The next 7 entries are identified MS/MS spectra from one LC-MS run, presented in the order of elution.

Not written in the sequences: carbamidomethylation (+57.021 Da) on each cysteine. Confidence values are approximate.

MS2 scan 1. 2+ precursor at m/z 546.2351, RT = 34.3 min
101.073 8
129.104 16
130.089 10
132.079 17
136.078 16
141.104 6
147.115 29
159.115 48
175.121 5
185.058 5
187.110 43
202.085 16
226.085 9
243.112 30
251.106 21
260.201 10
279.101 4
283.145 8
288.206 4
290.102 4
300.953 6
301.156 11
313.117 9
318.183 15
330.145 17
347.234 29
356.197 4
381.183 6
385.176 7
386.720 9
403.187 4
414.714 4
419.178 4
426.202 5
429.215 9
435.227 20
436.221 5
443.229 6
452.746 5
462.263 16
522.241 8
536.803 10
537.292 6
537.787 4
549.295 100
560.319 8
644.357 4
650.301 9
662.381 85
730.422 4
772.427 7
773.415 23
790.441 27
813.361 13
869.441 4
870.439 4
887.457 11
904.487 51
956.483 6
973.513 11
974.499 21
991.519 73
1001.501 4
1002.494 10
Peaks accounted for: 101.07 = imm(Q), 136.08 = imm(Y), 175.12 = y(1), 251.11 = a(2), 279.10 = b(2), 522.24 = y(4), 650.30 = y(5), 813.36 = y(6)
Peptide candidates: {"DYYQEMSR": "highly likely"}
Elemental formula: C46H66N12O17S | Monoisotopic mass: 1090.4390 Da | Precursor error: +15.3 ppm | Precursor neutral mass: 1090.456 Da | Order not fixed by the main ion series: D1-Y2, E5-S7
Likely interfering peptide: VSNQLSDSLK, charge 2, m/z 545.80; its peaks: 147.12 = y(1), 187.11 = b(2), 260.20 = y(2), 301.16 = b(3), 347.23 = y(3), 429.22 = b(4), 462.26 = y(4), 549.30 = y(5), 662.38 = y(6), 790.44 = y(7), 904.49 = y(8), 991.52 = y(9)

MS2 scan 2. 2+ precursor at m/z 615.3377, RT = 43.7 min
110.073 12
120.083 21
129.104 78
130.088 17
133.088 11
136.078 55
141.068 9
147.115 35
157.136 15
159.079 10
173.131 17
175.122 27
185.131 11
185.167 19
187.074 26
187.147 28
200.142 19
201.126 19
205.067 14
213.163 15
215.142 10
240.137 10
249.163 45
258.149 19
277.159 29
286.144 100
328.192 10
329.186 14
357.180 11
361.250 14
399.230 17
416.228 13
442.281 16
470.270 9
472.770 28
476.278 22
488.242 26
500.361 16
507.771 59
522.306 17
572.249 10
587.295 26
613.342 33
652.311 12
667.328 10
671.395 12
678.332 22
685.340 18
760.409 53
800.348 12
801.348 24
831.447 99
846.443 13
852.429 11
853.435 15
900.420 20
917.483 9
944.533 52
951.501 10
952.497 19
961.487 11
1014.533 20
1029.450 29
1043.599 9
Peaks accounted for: 110.07 = imm(H), 120.08 = imm(F), 129.10 = y(1)-H2O, 130.09 = y(1)-NH3, 147.12 = y(1), 157.14 = internal-LA-CO, 159.08 = a(2), 185.13 = internal-LA, 185.17 = internal-VL-CO, 187.07 = b(2), 187.15 = internal-TL-CO, 213.16 = internal-VL, 215.14 = internal-TL, 258.15 = a(3), 286.14 = b(3), 328.19 = internal-DVL, 361.25 = y(3), 399.23 = b(4), 416.23 = y(7)²⁺, 470.27 = b(5), 472.77 = y(8)²⁺, 476.28 = y(4), 522.31 = y(9)²⁺, 613.34 = y(5), 760.41 = y(6), 831.45 = y(7), 944.53 = y(8), 1043.60 = y(9)
Peptide candidates: {"ADVLAFHDTLK": "almost certain"}
Elemental formula: C56H88N14O17 | Monoisotopic mass: 1228.6452 Da | Precursor error: +12.7 ppm | Precursor neutral mass: 1228.661 Da | Order not fixed by the main ion series: A1-D2, T9-L10

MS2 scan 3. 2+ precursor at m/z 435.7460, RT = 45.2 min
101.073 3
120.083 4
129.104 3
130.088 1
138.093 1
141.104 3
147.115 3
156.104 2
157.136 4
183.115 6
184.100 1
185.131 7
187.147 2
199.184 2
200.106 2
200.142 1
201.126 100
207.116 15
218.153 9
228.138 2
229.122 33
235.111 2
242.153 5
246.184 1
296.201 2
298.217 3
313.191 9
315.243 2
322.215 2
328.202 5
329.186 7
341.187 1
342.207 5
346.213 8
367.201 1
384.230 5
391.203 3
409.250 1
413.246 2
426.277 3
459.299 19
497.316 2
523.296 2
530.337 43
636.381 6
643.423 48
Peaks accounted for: 120.08 = imm(F), 129.10 = y(1)-H2O, 130.09 = y(1)-NH3, 147.12 = y(1), 207.12 = a(2), 235.11 = b(2), 246.18 = y(2), 409.25 = y(3), 523.30 = y(4), 636.38 = y(5)
Peptide candidates: {"SFLNYVK": "highly likely"}
Elemental formula: C42H63N9O11 | Monoisotopic mass: 869.4647 Da | Precursor error: +14.6 ppm | Precursor neutral mass: 869.477 Da | Order not fixed by the main ion series: S1-F2
Likely interfering peptide: DLLALQAK, charge 2, m/z 436.27; its peaks: 218.15 = y(2), 229.12 = b(2), 342.21 = b(3), 346.21 = y(3), 413.25 = b(4), 459.30 = y(4), 530.34 = y(5), 643.42 = y(6)

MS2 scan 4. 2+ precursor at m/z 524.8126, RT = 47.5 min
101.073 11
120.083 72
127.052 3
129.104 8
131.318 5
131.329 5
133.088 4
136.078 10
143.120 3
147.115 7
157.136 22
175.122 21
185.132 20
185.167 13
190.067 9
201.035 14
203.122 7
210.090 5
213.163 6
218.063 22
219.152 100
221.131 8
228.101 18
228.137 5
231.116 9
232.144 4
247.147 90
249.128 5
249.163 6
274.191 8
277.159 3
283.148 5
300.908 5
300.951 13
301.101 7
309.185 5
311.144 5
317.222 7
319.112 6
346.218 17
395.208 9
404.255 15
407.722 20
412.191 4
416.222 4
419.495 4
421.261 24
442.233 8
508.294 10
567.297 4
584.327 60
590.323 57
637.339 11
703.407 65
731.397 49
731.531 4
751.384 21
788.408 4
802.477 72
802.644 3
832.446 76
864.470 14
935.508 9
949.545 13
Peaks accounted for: 120.08 = imm(F), 129.10 = y(1)-H2O, 147.12 = y(1), 185.17 = internal-VI-CO, 213.16 = internal-VI, 219.15 = a(2), 247.15 = b(2), 317.22 = y(3), 346.22 = b(3), 404.26 = y(4), 590.32 = y(6), 703.41 = y(7), 802.48 = y(8), 949.55 = y(9)
Peptide candidates: {"VFVIGESGLK": "almost certain"}
Elemental formula: C49H81N11O14 | Monoisotopic mass: 1047.5964 Da | Precursor error: +13.5 ppm | Precursor neutral mass: 1047.611 Da | Order not fixed by the main ion series: G5-E6, G8-L9
Likely interfering peptide: LALNELYGR, charge 2, m/z 524.80; its peaks: 175.12 = y(1), 185.13 = b(2), 232.14 = y(2), 395.21 = y(3), 508.29 = y(4), 637.34 = y(5), 751.38 = y(6), 864.47 = y(7), 935.51 = y(8)

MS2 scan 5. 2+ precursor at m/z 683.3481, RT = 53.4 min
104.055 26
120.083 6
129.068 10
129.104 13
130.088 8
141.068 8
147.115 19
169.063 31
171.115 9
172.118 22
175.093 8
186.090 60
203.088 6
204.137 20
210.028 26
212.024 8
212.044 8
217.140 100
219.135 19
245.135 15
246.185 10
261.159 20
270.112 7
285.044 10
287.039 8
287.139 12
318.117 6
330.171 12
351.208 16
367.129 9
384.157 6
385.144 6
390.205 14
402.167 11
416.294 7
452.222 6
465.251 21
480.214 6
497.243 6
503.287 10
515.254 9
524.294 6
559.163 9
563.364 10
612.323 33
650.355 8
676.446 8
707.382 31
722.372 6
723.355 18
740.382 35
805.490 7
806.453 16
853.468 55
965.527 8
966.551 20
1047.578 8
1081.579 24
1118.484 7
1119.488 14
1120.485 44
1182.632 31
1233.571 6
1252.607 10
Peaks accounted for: 120.08 = imm(F), 129.10 = y(1)-H2O, 130.09 = y(1)-NH3, 147.12 = y(1), 171.12 = b(2), 246.19 = y(2), 416.29 = y(4), 563.36 = y(5), 676.45 = y(6), 805.49 = y(7), 965.53 = y(8), 1252.61 = y(11)
Peptide candidates: {"LGDDCELFAVVK": "highly likely"}
Elemental formula: C60H96N14O20S | Monoisotopic mass: 1364.6646 Da | Precursor error: +12.5 ppm | Precursor neutral mass: 1364.682 Da | Order not fixed by the main ion series: A9-V10

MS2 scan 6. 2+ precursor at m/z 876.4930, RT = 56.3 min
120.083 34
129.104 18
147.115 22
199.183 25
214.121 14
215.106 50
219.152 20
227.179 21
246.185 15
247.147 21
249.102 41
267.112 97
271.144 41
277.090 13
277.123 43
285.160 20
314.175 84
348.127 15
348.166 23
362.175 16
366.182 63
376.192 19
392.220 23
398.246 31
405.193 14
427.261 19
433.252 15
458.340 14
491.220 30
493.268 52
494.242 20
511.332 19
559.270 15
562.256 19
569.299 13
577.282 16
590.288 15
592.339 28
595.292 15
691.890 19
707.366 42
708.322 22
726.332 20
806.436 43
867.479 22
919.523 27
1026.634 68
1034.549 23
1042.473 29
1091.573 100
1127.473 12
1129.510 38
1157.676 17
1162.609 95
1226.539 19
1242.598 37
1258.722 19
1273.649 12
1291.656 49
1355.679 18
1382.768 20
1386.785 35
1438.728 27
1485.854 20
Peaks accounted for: 129.10 = y(1)-H2O, 147.12 = y(1), 246.19 = y(2), 249.10 = b(2)-H2O, 267.11 = b(2), 366.18 = b(3), 405.19 = b(4)-H2O, 427.26 = internal-VLDV, 458.34 = y(4), 494.24 = b(5), 569.30 = internal-PGSVLD, 577.28 = b(6)-H2O, 595.29 = b(6), 708.32 = b(7)-H2O, 726.33 = b(7), 867.48 = precursor-H2O²⁺, 1026.63 = y(10), 1157.68 = y(11), 1258.72 = y(12), 1386.79 = y(14), 1485.85 = y(15)
Peptide candidates: {"EHVGATMPGSVLDVLVK": "highly likely"}
Elemental formula: C77H130N20O24S | Monoisotopic mass: 1750.9288 Da | Precursor error: +24.4 ppm | Precursor neutral mass: 1750.971 Da | Order not fixed by the main ion series: E1-H2, G4-A5, P8-D13, V14-L15
Likely interfering peptide: VDVFEAGDIVDVTGTSK, charge 2, m/z 876.45; its peaks: 215.11 = b(2), 314.18 = b(3), 392.22 = y(4), 493.27 = y(5), 590.29 = b(5), 592.34 = y(6), 707.37 = y(7), 806.44 = y(8), 919.52 = y(9), 1034.55 = y(10), 1091.57 = y(11), 1162.61 = y(12), 1291.66 = y(13), 1438.73 = y(14)

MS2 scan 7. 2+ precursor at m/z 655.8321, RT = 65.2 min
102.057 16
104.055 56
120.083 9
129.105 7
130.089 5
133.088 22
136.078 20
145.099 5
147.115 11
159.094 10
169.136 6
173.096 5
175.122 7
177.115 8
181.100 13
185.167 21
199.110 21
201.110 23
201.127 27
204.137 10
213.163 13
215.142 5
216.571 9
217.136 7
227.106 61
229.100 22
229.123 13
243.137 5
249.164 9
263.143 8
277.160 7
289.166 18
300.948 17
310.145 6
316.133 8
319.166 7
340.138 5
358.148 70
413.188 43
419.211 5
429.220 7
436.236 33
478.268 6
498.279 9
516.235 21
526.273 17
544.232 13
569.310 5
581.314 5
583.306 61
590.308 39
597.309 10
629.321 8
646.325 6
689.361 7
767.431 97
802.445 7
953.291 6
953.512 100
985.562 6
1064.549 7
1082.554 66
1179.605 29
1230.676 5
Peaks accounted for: 102.06 = imm(E), 104.06 = imm(M), 120.08 = imm(F), 159.09 = imm(W), 175.12 = y(1), 199.11 = internal-PE-CO, 201.11 = a(2), 227.11 = internal-PE, 289.17 = y(3), 316.13 = internal-EW, 319.17 = y(6)-NH3²⁺, 340.14 = b(3)-H2O, 358.15 = b(3), 413.19 = internal-PEW, 419.21 = y(4)-NH3, 429.22 = internal-EWL, 436.24 = y(4), 516.24 = a(4), 526.27 = internal-PEWL, 544.23 = b(4), 583.31 = y(5), 590.31 = y(10)²⁺, 597.31 = internal-PEWLA, 767.43 = y(7), 953.51 = y(8), 1064.55 = y(9)-H2O, 1082.55 = y(9), 1179.61 = y(10)
Peptide candidates: {"MPEWLAFFGGR": "almost certain"}
Elemental formula: C63H87N15O14S | Monoisotopic mass: 1309.6278 Da | Precursor error: +16.7 ppm | Precursor neutral mass: 1309.650 Da | Order not fixed by the main ion series: L5-A6

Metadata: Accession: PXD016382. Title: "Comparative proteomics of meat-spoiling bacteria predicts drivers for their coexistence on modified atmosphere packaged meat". Experimental condition: material: bacterial cells; medium: meat simulation medium; time: exponential growth phase. Proteolysis was carried out with trypsin. MS/MS on Q Exactive HF-X, fragmentation by HCD.